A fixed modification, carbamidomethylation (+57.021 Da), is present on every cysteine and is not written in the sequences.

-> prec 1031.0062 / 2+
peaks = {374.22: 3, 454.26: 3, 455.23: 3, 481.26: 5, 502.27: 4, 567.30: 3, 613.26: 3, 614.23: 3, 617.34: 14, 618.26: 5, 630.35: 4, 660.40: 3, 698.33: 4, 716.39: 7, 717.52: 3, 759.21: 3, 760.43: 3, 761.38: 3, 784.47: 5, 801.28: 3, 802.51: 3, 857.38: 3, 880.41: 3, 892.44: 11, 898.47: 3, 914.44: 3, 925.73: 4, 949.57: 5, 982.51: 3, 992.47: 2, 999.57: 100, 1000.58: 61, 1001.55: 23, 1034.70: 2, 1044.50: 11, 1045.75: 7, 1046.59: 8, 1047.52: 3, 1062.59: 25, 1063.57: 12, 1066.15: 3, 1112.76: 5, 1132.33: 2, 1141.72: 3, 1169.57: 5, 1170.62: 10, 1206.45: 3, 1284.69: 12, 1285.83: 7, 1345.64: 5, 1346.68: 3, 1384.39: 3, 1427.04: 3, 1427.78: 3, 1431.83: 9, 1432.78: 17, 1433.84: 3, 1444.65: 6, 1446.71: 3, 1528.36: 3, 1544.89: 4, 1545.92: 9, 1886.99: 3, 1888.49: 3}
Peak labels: 374.22 -> y3 | 502.27 -> y4 | 617.34 -> y5 | 716.39 -> y6 | 999.57 -> y8 | 1112.76 -> y9 | 1169.57 -> y10 | 1284.69 -> y11 | 1431.83 -> y12 | 1544.89 -> y13 | 630.35 -> b6 | 892.44 -> b8 | 949.57 -> b9 | 1062.59 -> b10 | 1345.64 -> b12 | 1444.65 -> b13 | 1886.99 -> b17 | 698.33 -> y6-H2O | 982.51 -> y8-NH3 | 613.26 -> b6-NH3 | 1044.50 -> b10-H2O | 1141.72 -> b11-H2O | 1427.78 -> b13-NH3 | 618.26 -> y5 M+1 | 717.52 -> y6 M+1 | 1000.58 -> y8 M+1 | 1063.57 -> b10 M+1 | 1285.83 -> y11 M+1 | 1346.68 -> b12 M+1
Peptide call: NSDSLLFDGLPWVDQAQR (99%)
Modifications: none
Calculated monoisotopic mass: 2059.9963 Da
Error: +0.7 ppm
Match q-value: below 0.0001
Protein: Arginine deiminase (arcA, U1EWG7)
Organism: Cutibacterium granulosum

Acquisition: The sample was taken from Cutibacterium granulosum DSM 20700. The proteins were cleaved with trypsin. These are CID spectra acquired on Orbitrap Fusion Lumos. Fragments were measured at unit resolution, so match them within 0.5 m/z.